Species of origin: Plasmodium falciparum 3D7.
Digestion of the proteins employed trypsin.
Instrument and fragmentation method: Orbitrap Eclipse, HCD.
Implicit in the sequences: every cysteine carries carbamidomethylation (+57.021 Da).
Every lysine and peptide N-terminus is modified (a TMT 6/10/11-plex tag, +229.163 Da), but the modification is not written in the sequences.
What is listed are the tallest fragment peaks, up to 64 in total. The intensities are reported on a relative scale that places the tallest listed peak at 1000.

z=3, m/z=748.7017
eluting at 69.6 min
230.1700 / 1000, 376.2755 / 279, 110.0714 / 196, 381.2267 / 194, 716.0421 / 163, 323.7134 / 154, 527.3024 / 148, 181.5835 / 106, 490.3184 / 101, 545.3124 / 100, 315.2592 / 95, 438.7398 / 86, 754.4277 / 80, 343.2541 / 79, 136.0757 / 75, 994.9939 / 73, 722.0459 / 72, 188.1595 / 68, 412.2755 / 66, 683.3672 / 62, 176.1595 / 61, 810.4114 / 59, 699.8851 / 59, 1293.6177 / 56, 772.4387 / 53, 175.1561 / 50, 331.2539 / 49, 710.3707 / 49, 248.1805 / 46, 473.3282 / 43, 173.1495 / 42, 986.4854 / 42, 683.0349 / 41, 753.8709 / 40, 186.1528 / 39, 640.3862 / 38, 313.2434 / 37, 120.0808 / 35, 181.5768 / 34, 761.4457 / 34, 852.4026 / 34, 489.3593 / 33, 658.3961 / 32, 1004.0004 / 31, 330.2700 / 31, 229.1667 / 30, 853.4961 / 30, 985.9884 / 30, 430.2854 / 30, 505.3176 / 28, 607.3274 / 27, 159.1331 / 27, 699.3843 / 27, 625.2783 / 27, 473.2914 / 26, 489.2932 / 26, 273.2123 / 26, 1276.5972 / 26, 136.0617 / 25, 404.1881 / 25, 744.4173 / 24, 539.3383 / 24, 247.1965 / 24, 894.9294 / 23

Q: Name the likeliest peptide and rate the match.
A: {"IS(+79.97)DINVTSNDDDRNK": "99%"}

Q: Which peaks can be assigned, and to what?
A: whole tag 230.17; a1+ 315.26; y3++ 323.71; b1+ 343.25; y1+ 376.28; y4++ 381.23; b2-H3PO4+ 412.28; y5++ 438.74; y2-NH3+ 473.29; y2+ 490.32; b3-H3PO4+ 527.30; b3+ 625.28; b4-H3PO4+ 640.39; precursor-H3PO4+++ 716.04; y4-NH3+ 744.42; y11++ 753.87; b5-H3PO4+ 754.43; y4+ 761.45; y12++ 810.41; b5+ 852.40; b6-H3PO4+ 853.50; y9-NH3+ 1276.60; y9+ 1293.62

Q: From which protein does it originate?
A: Protein transport protein SEC20, putative (PF3D7_1316800, A0A5K1K9E7), residues 130 to 144.

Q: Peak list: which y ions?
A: y1, y2, y3, y4, y5, y9, y11 and y12.